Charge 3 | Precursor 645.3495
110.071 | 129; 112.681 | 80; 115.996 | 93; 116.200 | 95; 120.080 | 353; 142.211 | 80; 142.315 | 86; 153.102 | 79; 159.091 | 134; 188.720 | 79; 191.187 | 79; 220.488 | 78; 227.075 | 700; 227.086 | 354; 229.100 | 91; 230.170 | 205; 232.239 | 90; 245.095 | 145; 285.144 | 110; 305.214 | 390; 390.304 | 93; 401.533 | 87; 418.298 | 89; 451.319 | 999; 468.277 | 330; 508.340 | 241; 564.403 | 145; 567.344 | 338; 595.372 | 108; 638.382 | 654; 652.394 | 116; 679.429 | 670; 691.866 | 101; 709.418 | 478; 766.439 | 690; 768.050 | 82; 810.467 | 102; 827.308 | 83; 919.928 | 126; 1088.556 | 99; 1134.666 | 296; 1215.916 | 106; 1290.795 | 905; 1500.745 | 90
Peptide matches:
1. (+304.21)-YVAAGM(+15.99)NPMDLK(+304.21) 90%
2. (+304.21)-YVAAGMNPM(+15.99)DLK(+304.21) 10%
The peaks do not settle the modification site.
Mods: a TMTpro tag on the N-terminus, oxidation on M6 and a TMTpro tag on K12 | Calculated monoisotopic mass: 1933.0298 Da | Share of listed intensity explained: 47% | Bonds covered: 9 of 11 | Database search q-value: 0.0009 | Measured neutral mass: 1933.027 Da
Fragment assignments, taking the likeliest candidate:
110.071 | 129 (unknown); 112.681 | 80 (unknown); 115.996 | 93 (unknown); 116.200 | 95 (unknown); 120.080 | 353 (unknown); 142.211 | 80 (unknown); 142.315 | 86 (unknown); 153.102 | 79 (unknown); 159.091 | 134 (unknown); 188.720 | 79 (unknown); 191.187 | 79 (unknown); 220.488 | 78 (unknown); 227.075 | 700 (unknown); 227.086 | 354 (unknown); 229.100 | 91 (internal PM); 230.170 | 205 (unknown); 232.239 | 90 (unknown); 245.095 | 145 (unknown); 285.144 | 110 (unknown); 305.214 | 390 (whole tag); 390.304 | 93 (unknown); 401.533 | 87 (unknown); 418.298 | 89 (unknown); 451.319 | 999 (y1); 468.277 | 330 (b1); 508.340 | 241 (unknown); 564.403 | 145 (y2); 567.344 | 338 (b2); 595.372 | 108 (unknown); 638.382 | 654 (b3); 652.394 | 116 (unknown); 679.429 | 670 (y3); 691.866 | 101 (unknown); 709.418 | 478 (b4); 766.439 | 690 (b5); 768.050 | 82 (unknown); 810.467 | 102 (y4); 827.308 | 83 (unknown); 919.928 | 126 (unknown); 1088.556 | 99 (unknown); 1134.666 | 296 (unknown); 1215.916 | 106 (unknown); 1290.795 | 905 (unknown); 1500.745 | 90 (unknown)

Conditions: The protein sample was treated with trypsin for digestion. Measurements were performed with Orbitrap Exploris 480 as the instrument. Fragment peaks have been charge-reduced to 1+ wherever their charge could be determined.